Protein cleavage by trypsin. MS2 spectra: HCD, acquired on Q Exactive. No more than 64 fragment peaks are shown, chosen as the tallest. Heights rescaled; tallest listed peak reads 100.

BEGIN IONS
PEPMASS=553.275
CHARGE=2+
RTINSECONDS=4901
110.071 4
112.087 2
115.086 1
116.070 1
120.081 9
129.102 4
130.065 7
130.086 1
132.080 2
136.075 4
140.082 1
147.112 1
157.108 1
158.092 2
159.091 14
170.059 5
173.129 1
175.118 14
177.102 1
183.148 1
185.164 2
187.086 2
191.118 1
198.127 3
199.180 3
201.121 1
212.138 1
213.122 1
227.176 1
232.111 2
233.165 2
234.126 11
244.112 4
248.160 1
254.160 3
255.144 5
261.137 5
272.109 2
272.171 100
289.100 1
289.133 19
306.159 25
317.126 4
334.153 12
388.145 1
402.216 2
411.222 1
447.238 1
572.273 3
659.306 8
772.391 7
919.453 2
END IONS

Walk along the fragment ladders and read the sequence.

The precursor ion (m/z 553.275, charge 2+) has a neutral mass of 1104.535 Da.

y-ion series, C-terminus onward, starting at 19.018 (water plus a proton):
y1 175.118: +156.100 = R
y2 272.171: +97.053 = P
y? 572.273: +300.102 = a stretch of undetermined residues
y? 659.306: +87.033 = S
y? 772.391: +113.085 = L/I
y? 919.453: +147.062 = F
The last y ion falls 186.09 short of MH+, which corresponds to W

b series, read from the N-terminus, starting from a proton (1.007):
b2 334.153: +333.146 = maybe F + W; order not shown
b3 447.238: +113.085 = L/I

So far the sequence reads WFLS[gap 300.102]PR, with masses in place of the unread parts. L stands for leucine or isoleucine, which have the same mass.

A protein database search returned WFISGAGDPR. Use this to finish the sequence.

300.102 Da is GAGD, whose residues add up to 300.107.
The peptide's calculated mass is 1104.535 Da.

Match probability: 0.99
Annotation: 272.171 y2+; 306.159 a2+; 175.118 y1+; 159.091 immonium W; 334.153 b2+; 120.081 immonium F; 659.306 y7+; 772.391 y8+; 255.144 y2-NH3+; 254.160 y2-H2O+; 572.273 y6+; 158.092 y1-NH3+; 919.453 y9+; 112.087 immonium R-NH3; 173.129 IS-CO internal; 201.121 IS internal; 157.108 y1-H2O+; 447.238 b3+